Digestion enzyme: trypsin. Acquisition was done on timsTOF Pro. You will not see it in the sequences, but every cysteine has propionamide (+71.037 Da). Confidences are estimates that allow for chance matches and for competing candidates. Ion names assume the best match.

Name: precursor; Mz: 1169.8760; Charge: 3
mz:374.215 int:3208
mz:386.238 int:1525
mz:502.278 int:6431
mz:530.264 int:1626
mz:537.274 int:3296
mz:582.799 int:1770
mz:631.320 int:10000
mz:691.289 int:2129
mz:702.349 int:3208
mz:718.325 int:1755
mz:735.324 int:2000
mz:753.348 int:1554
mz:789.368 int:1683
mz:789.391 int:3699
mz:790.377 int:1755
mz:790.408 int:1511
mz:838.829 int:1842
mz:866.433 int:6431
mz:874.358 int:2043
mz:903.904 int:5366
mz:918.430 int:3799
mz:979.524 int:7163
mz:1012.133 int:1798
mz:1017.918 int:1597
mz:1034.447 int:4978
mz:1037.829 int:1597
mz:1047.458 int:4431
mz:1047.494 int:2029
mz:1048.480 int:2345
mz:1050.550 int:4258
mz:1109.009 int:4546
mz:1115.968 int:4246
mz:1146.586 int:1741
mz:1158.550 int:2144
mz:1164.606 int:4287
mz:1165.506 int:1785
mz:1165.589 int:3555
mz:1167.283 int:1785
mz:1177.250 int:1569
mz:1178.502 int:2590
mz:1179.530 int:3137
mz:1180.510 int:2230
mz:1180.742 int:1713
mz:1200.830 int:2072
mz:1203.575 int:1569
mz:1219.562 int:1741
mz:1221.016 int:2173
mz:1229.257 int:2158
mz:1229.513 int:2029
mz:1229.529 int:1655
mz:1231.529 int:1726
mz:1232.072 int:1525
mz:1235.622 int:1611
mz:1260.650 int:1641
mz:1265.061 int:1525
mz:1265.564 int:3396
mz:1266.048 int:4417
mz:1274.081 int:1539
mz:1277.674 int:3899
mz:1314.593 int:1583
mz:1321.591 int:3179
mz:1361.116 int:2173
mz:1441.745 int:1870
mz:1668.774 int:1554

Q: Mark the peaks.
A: [(374.215, "y3"), (502.278, "y4"), (631.320, "y5"), (702.349, "y6"), (789.391, "y7"), (918.430, "y8"), (1047.458, "y9"), (1178.502, "y10"), (903.904, "y16²⁺"), (1034.447, "y18²⁺"), (1115.968, "y19²⁺"), (1229.529, "y21²⁺"), (1265.061, "y22²⁺"), (1321.591, "y23²⁺"), (537.274, "b4"), (753.348, "b6"), (866.433, "b7"), (979.524, "b8"), (1050.550, "b9"), (1164.606, "b10"), (1277.674, "b11"), (1221.016, "y21-NH3²⁺"), (735.324, "b6-H2O"), (1146.586, "b10-H2O"), (1260.650, "b11-NH3"), (1265.564, "y22²⁺+i")]

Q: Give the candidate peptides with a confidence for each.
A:
* EFIFSELLANLYSCGDQNTLMEESAEQAQR [99%]